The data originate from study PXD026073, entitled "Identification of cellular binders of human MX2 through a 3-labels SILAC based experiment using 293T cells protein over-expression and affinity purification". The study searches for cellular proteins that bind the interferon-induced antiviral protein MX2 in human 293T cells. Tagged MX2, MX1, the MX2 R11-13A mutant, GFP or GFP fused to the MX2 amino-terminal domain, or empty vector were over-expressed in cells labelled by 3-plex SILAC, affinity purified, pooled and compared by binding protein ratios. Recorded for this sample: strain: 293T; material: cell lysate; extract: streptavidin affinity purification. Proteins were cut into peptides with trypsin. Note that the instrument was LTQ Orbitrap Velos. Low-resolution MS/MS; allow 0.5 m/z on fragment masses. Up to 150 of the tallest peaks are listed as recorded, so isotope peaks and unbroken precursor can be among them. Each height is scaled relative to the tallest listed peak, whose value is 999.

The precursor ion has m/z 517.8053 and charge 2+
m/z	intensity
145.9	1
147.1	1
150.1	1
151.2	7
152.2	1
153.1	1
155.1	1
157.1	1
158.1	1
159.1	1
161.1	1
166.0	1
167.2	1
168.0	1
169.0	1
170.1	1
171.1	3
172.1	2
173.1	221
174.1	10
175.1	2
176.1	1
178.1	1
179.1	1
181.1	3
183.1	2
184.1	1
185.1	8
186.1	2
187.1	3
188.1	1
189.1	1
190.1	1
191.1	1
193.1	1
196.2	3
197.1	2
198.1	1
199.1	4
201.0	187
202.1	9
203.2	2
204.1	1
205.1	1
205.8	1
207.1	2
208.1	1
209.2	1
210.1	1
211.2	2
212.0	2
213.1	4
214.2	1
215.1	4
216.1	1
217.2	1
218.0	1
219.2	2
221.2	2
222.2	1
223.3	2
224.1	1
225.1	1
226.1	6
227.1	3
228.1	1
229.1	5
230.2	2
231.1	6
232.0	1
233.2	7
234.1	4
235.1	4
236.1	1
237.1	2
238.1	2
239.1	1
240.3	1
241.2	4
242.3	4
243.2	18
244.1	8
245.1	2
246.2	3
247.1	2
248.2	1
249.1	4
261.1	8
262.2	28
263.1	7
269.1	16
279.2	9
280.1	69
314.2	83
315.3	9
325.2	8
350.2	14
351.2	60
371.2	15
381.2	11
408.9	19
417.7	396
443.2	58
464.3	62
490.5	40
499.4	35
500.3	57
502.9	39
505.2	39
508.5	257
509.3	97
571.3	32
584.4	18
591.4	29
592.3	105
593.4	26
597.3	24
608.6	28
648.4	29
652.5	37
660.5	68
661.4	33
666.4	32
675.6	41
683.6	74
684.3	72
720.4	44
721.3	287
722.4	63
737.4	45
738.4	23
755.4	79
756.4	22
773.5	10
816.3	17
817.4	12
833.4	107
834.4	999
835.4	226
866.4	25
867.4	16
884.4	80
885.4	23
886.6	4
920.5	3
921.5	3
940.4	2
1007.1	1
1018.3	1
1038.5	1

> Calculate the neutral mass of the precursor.
It is 1033.596 Da, since (m/z − 1.00728) × 2 gives that value.

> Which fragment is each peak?
  173.1 a(2)
  201.0 b(2)
  262.2 y(2)-H2O
  280.1 y(2)
  314.2 b(3)
  351.2 y(3)
  417.7 y(7)++
  443.2 b(4)
  464.3 y(4)
  508.5 precursor-H2O++
  571.3 b(5)
  592.3 y(5)
  593.4 y(5) 13C
  666.4 b(6)-H2O
  684.3 b(6)
  721.3 y(6)
  722.4 y(6) 13C
  737.4 b(7)-H2O
  755.4 b(7)
  756.4 b(7) 13C
  834.4 y(7)
  835.4 y(7) 13C
  866.4 b(8)-H2O
  884.4 b(8)
  885.4 b(8) 13C

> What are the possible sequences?
SILEQLAEK(+4)
Match probability: 99%

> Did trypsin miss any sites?
Zero.

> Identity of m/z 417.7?
The peak at m/z 417.7 is the ion y(7)++, which here means the last 7 residues (LEQLAEK), charge 2+.